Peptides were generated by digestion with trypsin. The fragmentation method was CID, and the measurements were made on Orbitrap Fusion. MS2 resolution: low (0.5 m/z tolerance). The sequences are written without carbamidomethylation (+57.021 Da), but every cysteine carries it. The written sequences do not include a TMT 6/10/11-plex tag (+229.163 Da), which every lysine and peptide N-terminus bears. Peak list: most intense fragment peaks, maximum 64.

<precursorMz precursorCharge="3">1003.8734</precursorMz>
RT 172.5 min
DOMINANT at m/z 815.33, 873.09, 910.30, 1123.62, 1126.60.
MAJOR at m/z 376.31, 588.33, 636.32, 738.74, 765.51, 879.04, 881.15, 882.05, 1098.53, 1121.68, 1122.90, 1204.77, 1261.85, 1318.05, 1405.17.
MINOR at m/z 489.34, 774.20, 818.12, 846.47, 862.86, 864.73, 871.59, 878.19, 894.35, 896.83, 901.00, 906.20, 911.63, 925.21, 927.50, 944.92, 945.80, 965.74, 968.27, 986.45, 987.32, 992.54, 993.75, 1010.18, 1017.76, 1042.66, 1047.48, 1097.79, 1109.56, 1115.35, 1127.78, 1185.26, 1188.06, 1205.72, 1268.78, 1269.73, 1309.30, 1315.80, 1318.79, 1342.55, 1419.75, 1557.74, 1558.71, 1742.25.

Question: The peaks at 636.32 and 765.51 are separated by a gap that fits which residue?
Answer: The residue mass of glutamate (E) is 129.04, which matches the gap of 129.19.

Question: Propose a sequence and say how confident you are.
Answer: TGTVPLEEQMNQALFENLEFLK
Confidence: 0.99

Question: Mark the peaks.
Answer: b13++ = 815.33, y1+ = 376.31, b18++ = 1122.90, b4+ = 588.33, y4+ = 765.51, y3+ = 636.32, b21++ = 1318.05, y7+ = 1121.68, b14++ = 871.59, b19++ = 1188.06, y2+ or b3+ = 489.34, y8+ = 1268.78, b10+ = 1315.80, b12+ = 1557.74, y6+ = 992.54, y8+ M+1 = 1269.73, y16-H2O++ = 1097.79, b12+ M+1 = 1558.71, b15++ = 944.92, b7+ = 927.50

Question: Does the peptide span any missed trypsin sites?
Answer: The peptide contains none.

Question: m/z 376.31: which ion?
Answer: The ion observed at m/z 376.31 is y1+. It represents the last residue (K), charge 1+.

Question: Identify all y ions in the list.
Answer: y1, y3, y4, y6, y7 and y8.